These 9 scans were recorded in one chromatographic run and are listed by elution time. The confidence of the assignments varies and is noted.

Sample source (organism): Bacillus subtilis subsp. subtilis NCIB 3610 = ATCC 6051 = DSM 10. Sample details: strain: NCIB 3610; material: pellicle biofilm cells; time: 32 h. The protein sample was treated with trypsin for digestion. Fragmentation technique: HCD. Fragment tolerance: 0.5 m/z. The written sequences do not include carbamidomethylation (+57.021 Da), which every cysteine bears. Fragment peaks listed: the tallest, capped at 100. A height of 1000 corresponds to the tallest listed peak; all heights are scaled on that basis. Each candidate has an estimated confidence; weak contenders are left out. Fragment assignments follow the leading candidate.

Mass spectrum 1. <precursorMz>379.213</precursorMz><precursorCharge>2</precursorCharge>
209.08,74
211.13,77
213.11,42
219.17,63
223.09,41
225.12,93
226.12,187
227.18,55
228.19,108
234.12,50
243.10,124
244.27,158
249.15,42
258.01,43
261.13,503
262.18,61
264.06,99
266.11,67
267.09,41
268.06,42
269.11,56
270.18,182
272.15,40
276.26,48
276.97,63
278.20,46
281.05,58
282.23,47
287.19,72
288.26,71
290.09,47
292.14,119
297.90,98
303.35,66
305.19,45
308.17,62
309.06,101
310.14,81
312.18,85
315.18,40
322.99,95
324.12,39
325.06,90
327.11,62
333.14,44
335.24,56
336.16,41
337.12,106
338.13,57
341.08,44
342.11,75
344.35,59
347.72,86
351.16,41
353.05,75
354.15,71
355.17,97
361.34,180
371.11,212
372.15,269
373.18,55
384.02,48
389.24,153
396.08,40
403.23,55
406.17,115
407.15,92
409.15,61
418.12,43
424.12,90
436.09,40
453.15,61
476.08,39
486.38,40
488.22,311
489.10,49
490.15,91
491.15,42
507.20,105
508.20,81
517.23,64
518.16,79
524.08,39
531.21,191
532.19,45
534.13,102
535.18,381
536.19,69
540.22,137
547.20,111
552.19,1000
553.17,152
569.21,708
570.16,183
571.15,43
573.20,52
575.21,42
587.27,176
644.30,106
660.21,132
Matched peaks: no assignments
Possible peptides: unassigned

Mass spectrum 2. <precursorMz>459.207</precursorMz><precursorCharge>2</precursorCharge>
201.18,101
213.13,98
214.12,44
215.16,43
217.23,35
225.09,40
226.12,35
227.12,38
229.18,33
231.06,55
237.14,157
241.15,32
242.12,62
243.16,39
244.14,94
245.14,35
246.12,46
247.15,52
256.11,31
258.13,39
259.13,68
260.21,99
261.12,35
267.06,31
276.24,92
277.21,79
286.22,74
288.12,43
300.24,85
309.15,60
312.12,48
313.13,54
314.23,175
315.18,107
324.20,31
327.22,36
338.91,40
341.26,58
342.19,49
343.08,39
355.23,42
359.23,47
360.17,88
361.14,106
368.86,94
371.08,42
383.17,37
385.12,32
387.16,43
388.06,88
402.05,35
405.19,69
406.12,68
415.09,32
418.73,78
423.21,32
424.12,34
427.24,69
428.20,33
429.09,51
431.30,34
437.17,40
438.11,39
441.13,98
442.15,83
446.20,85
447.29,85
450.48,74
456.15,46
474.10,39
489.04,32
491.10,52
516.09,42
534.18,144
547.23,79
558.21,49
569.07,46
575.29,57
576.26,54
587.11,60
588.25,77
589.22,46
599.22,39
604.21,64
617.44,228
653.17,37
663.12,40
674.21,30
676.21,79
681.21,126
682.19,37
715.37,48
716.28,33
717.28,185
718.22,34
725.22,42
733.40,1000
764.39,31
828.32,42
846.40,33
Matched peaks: y2 = 237.14, b2-H2O = 258.13, b2-NH3 = 259.13, b2 = 276.24, b3-H2O = 387.16, b3-NH3 = 388.06, b3 = 405.19, b4 = 534.18, b5 = 681.21, b5 isotope = 682.19, b6 = 828.32
Possible peptides:
* KFEEM[+15.9949]FA, probability 0.55

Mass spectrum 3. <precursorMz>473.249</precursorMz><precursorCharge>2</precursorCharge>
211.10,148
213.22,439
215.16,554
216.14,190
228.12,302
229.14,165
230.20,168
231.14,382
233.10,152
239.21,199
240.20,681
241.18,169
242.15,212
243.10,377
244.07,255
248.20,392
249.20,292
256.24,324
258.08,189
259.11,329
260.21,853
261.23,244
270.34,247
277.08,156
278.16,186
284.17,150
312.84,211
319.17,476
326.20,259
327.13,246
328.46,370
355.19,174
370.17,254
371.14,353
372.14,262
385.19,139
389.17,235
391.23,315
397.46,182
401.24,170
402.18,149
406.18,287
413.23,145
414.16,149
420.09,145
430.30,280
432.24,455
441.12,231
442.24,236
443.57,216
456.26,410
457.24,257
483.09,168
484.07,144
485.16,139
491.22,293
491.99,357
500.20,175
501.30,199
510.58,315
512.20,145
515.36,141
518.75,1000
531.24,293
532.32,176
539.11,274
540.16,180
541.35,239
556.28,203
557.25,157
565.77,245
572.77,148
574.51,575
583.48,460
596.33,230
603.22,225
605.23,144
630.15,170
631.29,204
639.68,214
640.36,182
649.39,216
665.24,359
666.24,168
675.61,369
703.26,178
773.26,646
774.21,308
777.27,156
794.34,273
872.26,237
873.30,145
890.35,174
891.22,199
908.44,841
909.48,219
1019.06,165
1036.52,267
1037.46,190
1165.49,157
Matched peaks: a2 = 215.16, y2-H2O = 242.15, b2 = 243.10, y2 = 260.21, y3-H2O = 370.17, b4 = 501.30, y5 = 574.51, y6 = 703.26
Possible peptides:
* ELEEGQLK, probability 0.40

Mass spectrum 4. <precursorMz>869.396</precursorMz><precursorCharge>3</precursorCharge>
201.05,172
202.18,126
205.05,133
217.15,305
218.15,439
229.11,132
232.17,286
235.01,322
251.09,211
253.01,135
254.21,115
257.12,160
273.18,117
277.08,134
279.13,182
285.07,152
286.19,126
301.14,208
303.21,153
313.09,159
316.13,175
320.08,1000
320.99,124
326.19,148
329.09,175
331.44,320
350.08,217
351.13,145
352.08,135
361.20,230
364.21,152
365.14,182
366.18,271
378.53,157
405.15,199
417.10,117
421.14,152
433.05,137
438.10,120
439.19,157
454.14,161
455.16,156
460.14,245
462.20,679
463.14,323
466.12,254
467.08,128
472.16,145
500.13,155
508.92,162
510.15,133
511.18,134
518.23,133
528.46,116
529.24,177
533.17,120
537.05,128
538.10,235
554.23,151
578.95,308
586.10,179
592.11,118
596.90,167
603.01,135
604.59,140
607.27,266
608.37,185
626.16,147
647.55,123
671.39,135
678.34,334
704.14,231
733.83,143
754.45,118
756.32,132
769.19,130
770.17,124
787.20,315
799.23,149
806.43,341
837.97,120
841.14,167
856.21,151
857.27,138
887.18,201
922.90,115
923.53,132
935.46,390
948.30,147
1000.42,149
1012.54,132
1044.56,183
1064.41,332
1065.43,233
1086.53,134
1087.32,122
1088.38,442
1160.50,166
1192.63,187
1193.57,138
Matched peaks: no assignments
Possible peptides: unassigned

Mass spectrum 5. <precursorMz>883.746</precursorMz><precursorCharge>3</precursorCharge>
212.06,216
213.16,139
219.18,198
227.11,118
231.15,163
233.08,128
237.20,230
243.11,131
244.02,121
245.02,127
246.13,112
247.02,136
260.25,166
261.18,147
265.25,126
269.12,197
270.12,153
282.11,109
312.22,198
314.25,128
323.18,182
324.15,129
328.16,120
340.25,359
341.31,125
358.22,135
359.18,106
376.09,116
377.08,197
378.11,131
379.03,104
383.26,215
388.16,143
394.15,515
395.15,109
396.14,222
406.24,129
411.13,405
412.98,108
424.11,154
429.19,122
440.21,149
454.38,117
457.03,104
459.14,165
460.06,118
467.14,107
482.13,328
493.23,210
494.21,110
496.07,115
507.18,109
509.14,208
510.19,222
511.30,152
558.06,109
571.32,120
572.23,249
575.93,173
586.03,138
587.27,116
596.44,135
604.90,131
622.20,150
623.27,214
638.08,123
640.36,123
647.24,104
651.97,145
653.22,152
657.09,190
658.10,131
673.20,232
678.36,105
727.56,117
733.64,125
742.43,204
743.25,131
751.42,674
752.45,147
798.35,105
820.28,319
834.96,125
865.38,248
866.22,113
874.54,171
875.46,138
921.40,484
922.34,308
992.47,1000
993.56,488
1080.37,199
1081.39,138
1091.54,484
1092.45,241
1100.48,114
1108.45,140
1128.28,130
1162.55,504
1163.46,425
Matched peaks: no assignments
Possible peptides: no confident match

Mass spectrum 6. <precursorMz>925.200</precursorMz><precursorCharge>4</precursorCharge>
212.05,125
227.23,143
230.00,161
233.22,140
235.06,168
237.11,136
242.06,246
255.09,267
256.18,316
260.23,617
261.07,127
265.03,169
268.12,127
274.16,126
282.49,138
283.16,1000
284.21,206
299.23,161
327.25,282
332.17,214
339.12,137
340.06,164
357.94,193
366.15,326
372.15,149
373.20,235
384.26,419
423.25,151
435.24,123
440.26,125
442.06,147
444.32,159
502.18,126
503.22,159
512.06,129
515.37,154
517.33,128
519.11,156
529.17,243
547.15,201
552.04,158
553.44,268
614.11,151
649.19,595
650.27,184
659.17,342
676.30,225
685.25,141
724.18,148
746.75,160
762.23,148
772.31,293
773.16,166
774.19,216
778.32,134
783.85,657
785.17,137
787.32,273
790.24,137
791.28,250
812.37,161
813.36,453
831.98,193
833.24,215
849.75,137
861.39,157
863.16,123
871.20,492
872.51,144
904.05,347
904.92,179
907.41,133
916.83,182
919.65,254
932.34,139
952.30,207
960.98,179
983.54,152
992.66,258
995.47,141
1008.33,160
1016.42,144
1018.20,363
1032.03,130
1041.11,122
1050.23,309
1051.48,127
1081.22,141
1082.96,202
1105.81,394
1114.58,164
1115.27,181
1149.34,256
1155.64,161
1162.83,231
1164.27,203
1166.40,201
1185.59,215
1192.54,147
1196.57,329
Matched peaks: b3 = 256.18, b4 = 327.25, y3 = 423.25, b5 = 440.26, y5 = 649.19, y5 isotope = 650.27, y6 = 762.23, b22++ = 1051.48, b25++ = 1196.57
Possible peptides:
* AALAIGADGVM[+15.9949]AEVHPDPSVALSDSAQQM[+15.9949]AIPEFEK, probability 0.90
Modified residues: oxidation on M11 and oxidation on M29
Share of listed intensity explained: 10%
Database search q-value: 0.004
Order not fixed by the main ion series: A1-L3, G6-L22, S23-S25, A26-A30, P32-E33, F34-K36

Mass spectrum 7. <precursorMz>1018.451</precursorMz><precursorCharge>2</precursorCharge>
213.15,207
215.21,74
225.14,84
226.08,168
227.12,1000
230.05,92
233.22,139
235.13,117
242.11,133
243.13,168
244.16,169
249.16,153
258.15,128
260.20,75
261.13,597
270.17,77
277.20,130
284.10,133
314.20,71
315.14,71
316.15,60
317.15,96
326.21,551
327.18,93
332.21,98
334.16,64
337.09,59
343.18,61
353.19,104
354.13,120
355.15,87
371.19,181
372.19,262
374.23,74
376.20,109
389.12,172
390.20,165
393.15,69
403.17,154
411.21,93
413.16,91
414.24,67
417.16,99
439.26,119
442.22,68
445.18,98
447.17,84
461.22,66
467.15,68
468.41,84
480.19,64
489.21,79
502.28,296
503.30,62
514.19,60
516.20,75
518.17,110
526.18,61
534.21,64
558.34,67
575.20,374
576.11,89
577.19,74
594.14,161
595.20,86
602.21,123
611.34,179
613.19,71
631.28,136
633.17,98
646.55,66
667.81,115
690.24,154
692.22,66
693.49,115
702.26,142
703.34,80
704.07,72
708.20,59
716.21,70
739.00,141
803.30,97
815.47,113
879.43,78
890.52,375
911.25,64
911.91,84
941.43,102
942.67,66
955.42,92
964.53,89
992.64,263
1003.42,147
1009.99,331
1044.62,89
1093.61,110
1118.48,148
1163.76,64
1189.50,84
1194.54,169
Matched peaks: b2 = 215.21, y2-H2O = 243.13, y2-NH3 = 244.16, y2 = 261.13, a3 = 284.10, y3-H2O = 314.20, y3-NH3 = 315.14, y3 = 332.21, a4 = 413.16, y4 = 447.17, y5 = 594.14, y6 = 693.49, y8 = 955.42, y9 = 1118.48, y10 = 1189.50
Possible peptides:
* DVPEYQDAYDFVFDANK, probability 0.90
Modified residues: none
Share of listed intensity explained: 16%
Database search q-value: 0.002
Order not fixed by the main ion series: D1-V2, P3-D7, D10-F11, N16-K17

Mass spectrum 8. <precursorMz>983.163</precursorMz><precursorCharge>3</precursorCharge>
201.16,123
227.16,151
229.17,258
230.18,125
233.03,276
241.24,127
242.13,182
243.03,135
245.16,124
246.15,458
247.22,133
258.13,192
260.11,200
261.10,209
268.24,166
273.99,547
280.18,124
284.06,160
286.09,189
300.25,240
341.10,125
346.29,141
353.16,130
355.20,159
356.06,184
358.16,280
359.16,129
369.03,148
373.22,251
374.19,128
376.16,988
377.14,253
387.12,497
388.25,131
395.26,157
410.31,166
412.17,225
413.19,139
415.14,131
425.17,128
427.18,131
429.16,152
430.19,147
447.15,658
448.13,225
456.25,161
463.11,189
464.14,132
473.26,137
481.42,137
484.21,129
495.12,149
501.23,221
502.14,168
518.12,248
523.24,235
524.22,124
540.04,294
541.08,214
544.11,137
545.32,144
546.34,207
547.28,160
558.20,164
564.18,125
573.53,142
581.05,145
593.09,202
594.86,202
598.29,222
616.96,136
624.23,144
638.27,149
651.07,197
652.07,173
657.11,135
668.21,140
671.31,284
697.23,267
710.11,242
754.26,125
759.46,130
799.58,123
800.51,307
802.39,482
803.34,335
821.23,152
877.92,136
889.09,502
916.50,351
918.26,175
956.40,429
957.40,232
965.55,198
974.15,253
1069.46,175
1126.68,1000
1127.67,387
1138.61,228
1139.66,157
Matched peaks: no assignments
Possible peptides: unassigned

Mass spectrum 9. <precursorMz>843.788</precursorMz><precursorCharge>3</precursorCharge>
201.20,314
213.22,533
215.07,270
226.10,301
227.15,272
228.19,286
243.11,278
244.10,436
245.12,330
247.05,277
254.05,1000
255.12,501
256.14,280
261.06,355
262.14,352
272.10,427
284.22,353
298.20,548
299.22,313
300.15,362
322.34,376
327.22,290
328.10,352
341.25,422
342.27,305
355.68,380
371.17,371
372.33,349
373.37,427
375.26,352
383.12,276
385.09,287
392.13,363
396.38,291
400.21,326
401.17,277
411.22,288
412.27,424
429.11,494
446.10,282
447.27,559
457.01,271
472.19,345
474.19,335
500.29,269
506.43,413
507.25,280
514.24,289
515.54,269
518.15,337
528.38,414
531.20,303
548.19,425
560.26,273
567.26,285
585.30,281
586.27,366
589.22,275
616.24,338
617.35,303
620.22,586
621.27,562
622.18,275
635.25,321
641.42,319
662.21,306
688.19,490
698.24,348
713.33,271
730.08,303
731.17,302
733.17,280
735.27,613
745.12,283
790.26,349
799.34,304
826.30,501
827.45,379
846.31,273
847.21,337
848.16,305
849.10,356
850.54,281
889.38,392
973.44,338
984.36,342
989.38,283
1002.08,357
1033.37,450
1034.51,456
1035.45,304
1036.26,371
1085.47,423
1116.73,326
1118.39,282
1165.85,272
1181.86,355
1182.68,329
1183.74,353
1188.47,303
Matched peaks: b2 = 201.20, b3 = 298.20, b4 = 385.09, b5 = 472.19, y4 = 548.19, b6-H2O = 567.26, b6 = 585.30, y5 = 662.21, b13-NH3++ or b13-H2O++ = 713.33, y6 = 790.26, y7 = 889.38, y16++ = 973.44, y19++ = 1116.73
Possible peptides:
* LSPSSLGLEPWKFVVVQNPEFR, probability 0.90
Modified residues: none
Share of listed intensity explained: 13%
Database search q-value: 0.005
Order not fixed by the main ion series: L1-S2, G7-V15, P19-R22